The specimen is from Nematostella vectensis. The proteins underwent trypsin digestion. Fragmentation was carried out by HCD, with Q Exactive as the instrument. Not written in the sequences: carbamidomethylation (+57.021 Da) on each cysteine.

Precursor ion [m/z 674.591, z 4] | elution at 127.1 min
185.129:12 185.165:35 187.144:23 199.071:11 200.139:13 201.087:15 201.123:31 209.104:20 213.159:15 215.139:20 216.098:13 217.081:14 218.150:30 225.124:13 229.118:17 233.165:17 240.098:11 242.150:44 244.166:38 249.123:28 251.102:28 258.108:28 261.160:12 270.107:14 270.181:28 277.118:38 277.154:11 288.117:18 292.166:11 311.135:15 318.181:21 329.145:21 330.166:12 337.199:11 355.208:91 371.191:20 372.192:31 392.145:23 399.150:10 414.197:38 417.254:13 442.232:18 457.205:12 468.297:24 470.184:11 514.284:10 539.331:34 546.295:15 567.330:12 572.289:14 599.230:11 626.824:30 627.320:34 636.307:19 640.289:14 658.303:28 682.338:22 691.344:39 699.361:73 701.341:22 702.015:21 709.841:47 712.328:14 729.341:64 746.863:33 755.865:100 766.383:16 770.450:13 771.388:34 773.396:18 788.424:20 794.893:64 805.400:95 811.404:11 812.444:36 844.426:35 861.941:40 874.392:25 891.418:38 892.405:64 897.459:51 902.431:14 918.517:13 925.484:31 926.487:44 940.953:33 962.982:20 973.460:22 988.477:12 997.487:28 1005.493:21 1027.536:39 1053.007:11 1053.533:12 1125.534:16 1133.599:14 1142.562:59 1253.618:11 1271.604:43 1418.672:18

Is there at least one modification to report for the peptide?
None.

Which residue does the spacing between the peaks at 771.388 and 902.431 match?
The interval measures 131.043 and matches methionine (M), residue mass 131.040.

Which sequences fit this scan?
LTDIEQAMALVEEAQQHIEENKR
Est. probability: 0.95

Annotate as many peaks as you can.
187.144: a2 | 215.139: b2 | 311.135: EQA-H2O internal | 329.145: EQA internal | 330.166: b3 | 371.191: IEQ internal | 417.254: y3 | 442.232: IEQA internal | 457.205: EAQQ internal | 546.295: y4 | 572.289: b5 | 626.824: y10^2 | 627.320: y10^2 M+1 | 682.338: b6-H2O | 691.344: y11^2 | 746.863: y12-H2O^2 | 755.865: y12^2 | 771.388: b7 | 788.424: y6 | 805.400: y13^2 | 861.941: y14^2 | 897.459: y15^2 | 902.431: b8 | 925.484: y7 | 962.982: y16^2 | 973.460: b9 | 1053.533: y8

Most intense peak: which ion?
m/z 755.865 = y12^2; the last 12 residues (EEAQQHIEENKR), charge 2+.

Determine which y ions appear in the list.
y3, y4, y6, y7, y8, y10, y11, y12, y13, y14, y15 and y16.

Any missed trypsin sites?
It contains 1, located after K22.

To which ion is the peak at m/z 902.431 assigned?
m/z 902.431 is b8: the first 8 residues (LTDIEQAM), charge 1+.